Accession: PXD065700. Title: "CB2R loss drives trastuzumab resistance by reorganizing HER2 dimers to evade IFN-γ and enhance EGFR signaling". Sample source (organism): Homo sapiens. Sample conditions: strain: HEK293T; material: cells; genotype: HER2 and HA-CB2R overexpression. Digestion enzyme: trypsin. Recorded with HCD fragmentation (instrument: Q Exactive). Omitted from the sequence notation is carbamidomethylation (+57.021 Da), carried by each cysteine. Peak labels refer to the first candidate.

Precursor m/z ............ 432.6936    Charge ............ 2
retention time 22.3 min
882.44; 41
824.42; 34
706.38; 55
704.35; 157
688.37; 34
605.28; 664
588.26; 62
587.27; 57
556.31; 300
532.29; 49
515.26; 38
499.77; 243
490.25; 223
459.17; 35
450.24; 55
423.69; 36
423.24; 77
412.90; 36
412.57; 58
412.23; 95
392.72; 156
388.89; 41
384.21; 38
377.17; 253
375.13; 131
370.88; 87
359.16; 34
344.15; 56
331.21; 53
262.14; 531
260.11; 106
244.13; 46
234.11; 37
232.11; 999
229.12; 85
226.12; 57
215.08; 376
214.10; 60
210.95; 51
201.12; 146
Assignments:
internal DL-CO: 201.12
internal DL: 229.12
a2: 232.11
y2-H2O: 244.13
b2: 260.11
y2: 262.14
internal DLD: 344.15
y3-H2O: 359.16
b3: 375.13
y3: 377.17
p-H2O²⁺: 423.69
internal DLDD: 459.17
y4: 490.25
y5-H2O: 587.27
y5: 605.28
y6: 704.35
Matches:
1. CVDLDDK [99%]
PTMs: only the fixed ones
Formula: C34H57N9O15S
Calculated monoisotopic mass: 863.3695 Da
Precursor error: +3.7 ppm
Backbone bonds with an ion: 5 of 6
Precursor neutral mass: 863.373 Da